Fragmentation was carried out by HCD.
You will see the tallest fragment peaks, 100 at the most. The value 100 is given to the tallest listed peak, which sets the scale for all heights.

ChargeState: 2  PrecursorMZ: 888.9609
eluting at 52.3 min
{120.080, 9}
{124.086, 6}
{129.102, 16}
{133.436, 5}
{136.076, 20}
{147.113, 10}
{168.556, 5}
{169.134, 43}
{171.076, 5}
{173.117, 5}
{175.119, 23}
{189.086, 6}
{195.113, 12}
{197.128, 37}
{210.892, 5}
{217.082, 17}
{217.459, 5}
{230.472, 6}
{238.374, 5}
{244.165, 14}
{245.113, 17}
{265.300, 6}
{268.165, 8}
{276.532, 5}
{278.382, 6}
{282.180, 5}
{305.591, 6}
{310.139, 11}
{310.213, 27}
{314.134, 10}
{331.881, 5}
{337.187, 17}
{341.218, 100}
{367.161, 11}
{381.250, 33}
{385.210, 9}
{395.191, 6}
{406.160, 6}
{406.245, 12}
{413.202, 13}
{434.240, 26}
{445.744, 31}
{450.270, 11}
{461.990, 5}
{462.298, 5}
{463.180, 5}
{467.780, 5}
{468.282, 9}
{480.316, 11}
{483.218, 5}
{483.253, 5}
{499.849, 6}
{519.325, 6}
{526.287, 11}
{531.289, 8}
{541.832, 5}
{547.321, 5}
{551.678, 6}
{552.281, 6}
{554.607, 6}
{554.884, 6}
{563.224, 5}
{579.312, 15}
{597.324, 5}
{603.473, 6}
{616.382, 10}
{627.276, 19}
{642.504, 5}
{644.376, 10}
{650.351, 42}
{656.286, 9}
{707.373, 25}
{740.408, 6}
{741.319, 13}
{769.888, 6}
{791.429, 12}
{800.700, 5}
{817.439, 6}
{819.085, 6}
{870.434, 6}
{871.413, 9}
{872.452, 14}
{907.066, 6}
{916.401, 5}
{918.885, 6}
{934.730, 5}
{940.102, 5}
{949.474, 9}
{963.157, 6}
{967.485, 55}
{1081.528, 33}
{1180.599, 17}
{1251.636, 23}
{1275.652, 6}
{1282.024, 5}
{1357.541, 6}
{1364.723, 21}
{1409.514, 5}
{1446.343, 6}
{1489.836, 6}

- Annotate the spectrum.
  147.113 is y1; 244.165 is y2; 341.218 is y3; 650.351 is y6; 707.373 is y7; 870.434 is y8; 967.485 is y9; 1081.528 is y10; 1180.599 is y11; 1251.636 is y12; 1364.723 is y13; 217.082 is b2; 314.134 is b3; 413.202 is b4; 526.287 is b5; 597.324 is b6; 129.102 is y1-H2O; 949.474 is y9-H2O; 395.191 is b4-H2O; 579.312 is b6-H2O; 189.086 is a2; 385.210 is a4; 310.139 is internal-PPD; 310.213 is internal-PVL; 367.161 is internal-GPPD; 381.250 is internal-PVLA; 480.316 is internal-PVLAV; 627.276 is internal-PYGPPD; 136.076 is immonium Y

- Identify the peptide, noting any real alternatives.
  SEPVLAVNPYGPPDPPK - 99%

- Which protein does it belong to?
  Titin (TTN, Q8WZ42), residues 22570 to 22586.

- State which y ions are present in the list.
  y1, y2, y3, y6, y7, y8, y9, y10, y11, y12 and y13.

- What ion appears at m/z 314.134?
  Ion: b3. m/z: 314.134. Corresponds to the first 3 residues (SEP), charge 1+.

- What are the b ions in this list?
  b2, b3, b4, b5 and b6.